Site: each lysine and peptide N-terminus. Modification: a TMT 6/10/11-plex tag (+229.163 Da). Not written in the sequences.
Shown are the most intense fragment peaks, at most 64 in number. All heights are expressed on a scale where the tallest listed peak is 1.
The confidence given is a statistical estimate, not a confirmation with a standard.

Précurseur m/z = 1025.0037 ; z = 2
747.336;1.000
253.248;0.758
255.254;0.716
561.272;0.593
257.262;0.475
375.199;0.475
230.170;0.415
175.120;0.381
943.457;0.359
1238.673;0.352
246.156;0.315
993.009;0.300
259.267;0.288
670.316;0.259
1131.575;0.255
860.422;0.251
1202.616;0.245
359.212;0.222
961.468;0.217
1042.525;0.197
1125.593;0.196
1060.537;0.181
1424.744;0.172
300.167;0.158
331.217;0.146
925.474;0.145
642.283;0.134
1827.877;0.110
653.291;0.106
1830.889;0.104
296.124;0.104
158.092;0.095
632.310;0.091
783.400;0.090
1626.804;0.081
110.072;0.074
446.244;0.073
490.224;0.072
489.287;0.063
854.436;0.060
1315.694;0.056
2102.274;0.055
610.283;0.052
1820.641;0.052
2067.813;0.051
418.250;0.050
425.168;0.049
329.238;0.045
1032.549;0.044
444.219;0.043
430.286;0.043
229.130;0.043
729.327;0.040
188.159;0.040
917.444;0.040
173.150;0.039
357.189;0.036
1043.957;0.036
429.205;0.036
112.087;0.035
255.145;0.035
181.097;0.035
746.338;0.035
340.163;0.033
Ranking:
1) ESDADITVAALPM[Oxidation]DEAR [0.99]
Formula: C82[13C]4H142N21[15N]O33S
Precursor error: -0.3 ppm
Peak labels:
imm(R-NH3): 112.087
y1-NH3: 158.092
y1: 175.120
y2-NH3: 229.130
whole tag: 230.170
y2: 246.156
a1: 331.217
y3-H2O: 357.189
b1: 359.212
y3: 375.199
a2: 418.250
b2: 446.244
y4: 490.224
b3: 561.272
b4: 632.310
y6-CH4SO: 670.316
b5-H2O: 729.327
b5: 747.336
y7-CH4SO: 783.400
y8-CH4SO: 854.436
b6: 860.422
y9-CH4SO: 925.474
b7-H2O: 943.457
b7: 961.468
prec-CH4SO(2+): 993.009
b8-H2O: 1042.525
b8: 1060.537
y11-CH4SO: 1125.593
b9: 1131.575
b10: 1202.616
y12-CH4SO: 1238.673
b11: 1315.694
y14-CH4SO: 1424.744
y16-CH4SO: 1626.804

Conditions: This sample is of Lathyrus oleraceus subsp. oleraceus origin. The sample: material: seed protein isolate. The digestion used trypsin. Instrument of acquisition: Q Exactive.